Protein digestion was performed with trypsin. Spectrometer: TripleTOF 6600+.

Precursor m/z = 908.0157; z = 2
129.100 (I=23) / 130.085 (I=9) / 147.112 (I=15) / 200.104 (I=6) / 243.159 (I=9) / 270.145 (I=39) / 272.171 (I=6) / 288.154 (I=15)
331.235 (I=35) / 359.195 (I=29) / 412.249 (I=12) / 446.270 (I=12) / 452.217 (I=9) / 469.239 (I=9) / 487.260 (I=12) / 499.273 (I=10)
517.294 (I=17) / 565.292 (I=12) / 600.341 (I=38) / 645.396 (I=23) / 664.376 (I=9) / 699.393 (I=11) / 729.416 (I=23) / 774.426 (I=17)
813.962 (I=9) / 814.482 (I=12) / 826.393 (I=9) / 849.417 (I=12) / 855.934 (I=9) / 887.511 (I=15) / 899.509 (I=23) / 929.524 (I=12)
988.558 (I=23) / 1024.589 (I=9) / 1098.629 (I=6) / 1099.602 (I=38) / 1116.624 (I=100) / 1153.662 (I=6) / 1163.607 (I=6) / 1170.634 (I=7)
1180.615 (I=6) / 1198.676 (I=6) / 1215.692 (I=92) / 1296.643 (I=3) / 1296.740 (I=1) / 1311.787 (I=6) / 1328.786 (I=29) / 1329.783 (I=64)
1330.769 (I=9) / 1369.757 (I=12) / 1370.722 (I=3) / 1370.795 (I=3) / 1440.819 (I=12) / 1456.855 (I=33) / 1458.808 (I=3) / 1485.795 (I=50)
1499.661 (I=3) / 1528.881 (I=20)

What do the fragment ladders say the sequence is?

The precursor appears at m/z 908.0157 with charge 2+; its neutral mass is 1814.017 Da.

y ladder from the C-terminus, baseline water + proton = 19.018:
y1 147.112: +128.094 = K
y3 331.235: +184.123 = a gap consistent with A + L/I
y4 446.270: +115.035 = D
y5 517.294: +71.024 = A
y6 645.396: +128.102 = K
y7 774.426: +129.030 = E
y8 887.511: +113.085 = L/I
y9 988.558: +101.047 = T
y10 1116.624: +128.066 = Q
y11 1215.692: +99.068 = V
y12 1328.786: +113.094 = L/I
y13 1456.855: +128.069 = Q
Difference between MH+ and the last y ion: 358.17 = unidentified residues

Reading from the N-terminal end, the b series starts at a proton (1.007):
b? 288.154: +287.147 = a gap consistent with M + R, or T + W
b? 359.195: +71.041 = A
b? 487.260: +128.065 = Q
b? 600.341: +113.081 = L/I
b? 699.393: +99.052 = V
b? 1170.634: +471.241 = unidentified residues
b? 1369.757: +199.123 = a gap consistent with A + K

That gives (287.147 Da)AQLVQTLEKAD(184.123 Da)K; these steps do not settle the rest. Any L could be I.

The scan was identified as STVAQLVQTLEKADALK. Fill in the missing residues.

287.147: STV, 287.148 by calculation
184.123: AL, 184.121 by calculation
Its calculated mass is 1814.015 Da, and the precursor gives 1814.017.

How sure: 99%
Peak annotations: 130.09: y1-NH3, 147.11: y1, 200.10: internal AQ, 270.15: b3-H2O, 288.15: b3, 331.24: y3, 359.20: b4, 446.27: y4, 469.24: b5-H2O, 487.26: b5, 517.29: y5, 600.34: b6, 645.40: y6, 699.39: b7, 774.43: y7, 813.96: y15++, 887.51: y8, 899.51: parent-NH3++, 988.56: y9, 1098.63: y10-H2O, 1099.60: y10-NH3, 1116.62: y10, 1170.63: b11, 1198.68: y11-NH3, 1215.69: y11, 1328.79: y12, 1369.76: b13, 1456.86: y13